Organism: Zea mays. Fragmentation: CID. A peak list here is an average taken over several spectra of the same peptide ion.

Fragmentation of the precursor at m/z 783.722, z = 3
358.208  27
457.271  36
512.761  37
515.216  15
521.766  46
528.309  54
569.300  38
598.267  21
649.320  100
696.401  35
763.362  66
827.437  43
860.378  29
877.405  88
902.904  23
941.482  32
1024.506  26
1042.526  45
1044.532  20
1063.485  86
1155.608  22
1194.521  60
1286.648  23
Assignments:
- b3, 358.21
- b4, 457.27
- int(PAMNT), 515.22
- b5, 528.31
- y5, 649.32
- b7, 696.40
- y6, 763.36
- b8, 827.44
- y7-NH3, 860.38
- y7, 877.41
- y15-NH3^2, 902.90
- b9, 941.48
- b10-H2O, 1024.51
- b10, 1042.53
- y8, 1063.49
- b11, 1155.61
- y9, 1194.52
- b12, 1286.65
Proposed sequence: PLFVAPAMNTLMWNNPFTER - 99%
Explained intensity: 83%
Residues the ladder does not order: P1-F3, P6-A7, P16-R20